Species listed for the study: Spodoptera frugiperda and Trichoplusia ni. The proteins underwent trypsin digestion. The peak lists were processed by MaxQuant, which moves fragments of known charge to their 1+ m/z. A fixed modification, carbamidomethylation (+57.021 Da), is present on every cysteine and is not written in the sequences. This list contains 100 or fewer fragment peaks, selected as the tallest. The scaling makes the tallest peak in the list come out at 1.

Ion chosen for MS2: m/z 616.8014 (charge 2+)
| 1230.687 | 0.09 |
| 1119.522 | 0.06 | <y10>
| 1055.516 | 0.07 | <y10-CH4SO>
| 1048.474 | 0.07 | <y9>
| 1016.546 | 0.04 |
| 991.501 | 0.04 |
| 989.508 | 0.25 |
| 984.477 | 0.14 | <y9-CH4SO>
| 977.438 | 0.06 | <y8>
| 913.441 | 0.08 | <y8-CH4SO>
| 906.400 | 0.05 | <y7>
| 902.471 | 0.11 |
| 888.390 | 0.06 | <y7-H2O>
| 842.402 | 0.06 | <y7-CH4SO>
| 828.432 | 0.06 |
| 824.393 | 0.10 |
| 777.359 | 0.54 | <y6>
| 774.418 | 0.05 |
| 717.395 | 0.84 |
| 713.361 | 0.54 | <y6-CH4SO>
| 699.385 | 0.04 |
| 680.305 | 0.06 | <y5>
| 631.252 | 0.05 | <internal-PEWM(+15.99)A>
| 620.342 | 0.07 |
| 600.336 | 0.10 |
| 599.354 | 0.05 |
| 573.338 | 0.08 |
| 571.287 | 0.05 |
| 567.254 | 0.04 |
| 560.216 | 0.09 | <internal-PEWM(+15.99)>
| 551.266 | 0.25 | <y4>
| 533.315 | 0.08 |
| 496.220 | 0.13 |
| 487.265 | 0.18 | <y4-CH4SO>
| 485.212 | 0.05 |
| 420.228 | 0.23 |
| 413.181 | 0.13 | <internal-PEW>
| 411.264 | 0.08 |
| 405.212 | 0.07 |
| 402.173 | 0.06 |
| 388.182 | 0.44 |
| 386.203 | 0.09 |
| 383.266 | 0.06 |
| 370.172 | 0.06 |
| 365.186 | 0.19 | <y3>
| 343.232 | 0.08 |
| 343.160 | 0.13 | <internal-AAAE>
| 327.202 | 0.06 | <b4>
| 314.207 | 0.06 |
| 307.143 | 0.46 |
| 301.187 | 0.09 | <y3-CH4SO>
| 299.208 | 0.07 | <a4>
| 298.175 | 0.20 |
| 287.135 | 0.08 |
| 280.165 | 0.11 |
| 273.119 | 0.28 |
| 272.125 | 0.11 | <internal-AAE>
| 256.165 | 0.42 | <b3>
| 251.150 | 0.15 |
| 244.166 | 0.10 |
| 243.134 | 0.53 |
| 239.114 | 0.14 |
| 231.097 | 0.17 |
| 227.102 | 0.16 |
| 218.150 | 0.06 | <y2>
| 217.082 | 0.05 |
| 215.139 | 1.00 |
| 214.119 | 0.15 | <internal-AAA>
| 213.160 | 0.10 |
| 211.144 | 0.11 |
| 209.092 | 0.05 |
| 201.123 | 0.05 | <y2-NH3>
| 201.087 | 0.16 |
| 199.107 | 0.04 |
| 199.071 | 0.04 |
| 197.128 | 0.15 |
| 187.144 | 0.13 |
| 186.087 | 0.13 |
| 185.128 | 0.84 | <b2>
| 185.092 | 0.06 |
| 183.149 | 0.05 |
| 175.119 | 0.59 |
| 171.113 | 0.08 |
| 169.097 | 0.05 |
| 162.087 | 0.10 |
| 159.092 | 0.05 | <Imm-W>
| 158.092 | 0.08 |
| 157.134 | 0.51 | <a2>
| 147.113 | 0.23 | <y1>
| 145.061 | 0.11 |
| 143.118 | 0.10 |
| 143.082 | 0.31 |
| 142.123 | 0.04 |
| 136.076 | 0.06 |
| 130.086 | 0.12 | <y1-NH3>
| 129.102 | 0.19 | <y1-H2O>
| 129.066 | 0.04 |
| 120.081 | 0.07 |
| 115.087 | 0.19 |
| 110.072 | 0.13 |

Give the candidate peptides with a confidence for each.
IAAAEPEWM(+15.99)AK (high)

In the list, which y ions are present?
y1, y2, y3, y4, y5, y6, y7, y8, y9 and y10.

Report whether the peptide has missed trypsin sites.
None were missed.

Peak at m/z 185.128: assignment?
m/z 185.128 is labelled b2, which refers to the first 2 residues (IA), charge 1+.

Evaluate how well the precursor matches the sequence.
The error is -2.0 ppm relative to the theoretical m/z of 616.8026.